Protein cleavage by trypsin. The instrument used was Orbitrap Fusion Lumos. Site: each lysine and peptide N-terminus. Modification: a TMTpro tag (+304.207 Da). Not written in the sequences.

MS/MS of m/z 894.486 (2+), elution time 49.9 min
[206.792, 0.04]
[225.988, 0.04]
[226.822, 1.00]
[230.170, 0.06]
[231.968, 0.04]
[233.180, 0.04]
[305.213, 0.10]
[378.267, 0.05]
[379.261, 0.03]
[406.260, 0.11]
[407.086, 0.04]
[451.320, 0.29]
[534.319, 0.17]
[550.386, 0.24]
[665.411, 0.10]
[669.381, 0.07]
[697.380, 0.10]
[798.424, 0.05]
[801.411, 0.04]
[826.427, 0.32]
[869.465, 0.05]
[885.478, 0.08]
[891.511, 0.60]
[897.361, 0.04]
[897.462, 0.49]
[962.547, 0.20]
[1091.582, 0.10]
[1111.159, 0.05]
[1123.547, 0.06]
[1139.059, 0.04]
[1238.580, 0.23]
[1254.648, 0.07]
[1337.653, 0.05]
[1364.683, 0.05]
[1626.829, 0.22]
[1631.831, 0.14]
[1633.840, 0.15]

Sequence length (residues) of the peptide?
Its length is 10 residues.

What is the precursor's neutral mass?
M = (m/z − 1.00728) × 2 = 1786.957 Da.

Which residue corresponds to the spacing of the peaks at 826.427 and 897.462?
The step is 71.035; alanine (A) has residue mass 71.037 and matches it.

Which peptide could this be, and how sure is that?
{"TQYEAPEDVK": "99%"}

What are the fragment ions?
305.213 = cleaved tag, 378.267 = a1, 406.260 = b1, 451.320 = y1, 534.319 = b2, 550.386 = y2, 665.411 = y3, 669.381 = a3, 697.380 = b3, 798.424 = a4, 826.427 = b4, 869.465 = a5, 885.478 = p-H2O^2+, 891.511 = y5, 897.462 = b5, 962.547 = y6, 1091.582 = y7, 1123.547 = b7, 1238.580 = b8, 1254.648 = y8, 1337.653 = b9, 1364.683 = y9-H2O

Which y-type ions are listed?
y1, y2, y3, y5, y6, y7 and y8.

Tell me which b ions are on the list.
b1, b2, b3, b4, b5, b7, b8 and b9.